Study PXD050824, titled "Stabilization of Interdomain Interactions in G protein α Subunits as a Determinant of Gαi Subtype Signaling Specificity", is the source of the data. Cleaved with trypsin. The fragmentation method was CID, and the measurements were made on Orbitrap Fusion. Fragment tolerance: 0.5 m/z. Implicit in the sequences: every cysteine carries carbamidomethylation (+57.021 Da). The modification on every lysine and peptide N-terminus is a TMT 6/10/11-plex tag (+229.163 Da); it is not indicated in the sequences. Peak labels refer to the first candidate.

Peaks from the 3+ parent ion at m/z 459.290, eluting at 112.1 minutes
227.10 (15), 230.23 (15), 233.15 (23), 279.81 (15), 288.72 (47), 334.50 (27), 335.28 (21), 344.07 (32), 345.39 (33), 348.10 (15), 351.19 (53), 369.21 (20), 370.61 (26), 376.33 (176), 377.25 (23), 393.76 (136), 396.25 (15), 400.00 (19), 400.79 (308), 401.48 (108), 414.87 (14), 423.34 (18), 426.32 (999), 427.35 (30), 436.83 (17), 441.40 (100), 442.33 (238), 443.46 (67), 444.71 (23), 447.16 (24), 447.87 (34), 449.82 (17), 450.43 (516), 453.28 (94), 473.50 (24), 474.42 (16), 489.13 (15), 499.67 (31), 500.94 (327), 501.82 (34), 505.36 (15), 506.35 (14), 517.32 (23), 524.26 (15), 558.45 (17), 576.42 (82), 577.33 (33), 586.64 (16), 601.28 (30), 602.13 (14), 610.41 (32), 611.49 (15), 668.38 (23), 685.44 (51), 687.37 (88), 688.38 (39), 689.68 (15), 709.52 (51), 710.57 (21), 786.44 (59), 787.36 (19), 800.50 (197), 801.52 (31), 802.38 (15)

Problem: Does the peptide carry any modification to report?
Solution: None to report.

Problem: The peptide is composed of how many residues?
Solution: It contains 9 residues.

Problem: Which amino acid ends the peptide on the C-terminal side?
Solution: K, that is, lysine.

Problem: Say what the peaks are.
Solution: 376.33 [y1 +K]; 576.42 [y3 +LS]; 288.72 [y3²⁺]; 687.37 [b5]; 800.50 [b6 +I]; 400.79 [b6²⁺]; 500.94 [b8²⁺ +LS]; 453.28 [parent-H2O³⁺]; 377.25 [y1 13C]; 577.33 [y3 13C]; 688.38 [b5 13C]; 801.52 [b6 13C]

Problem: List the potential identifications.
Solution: DGATLILSK, probability 98%

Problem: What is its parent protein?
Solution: Plexin-B2 (PLXNB2, O15031), residues 1552 to 1560.

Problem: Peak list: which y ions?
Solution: y1 and y3.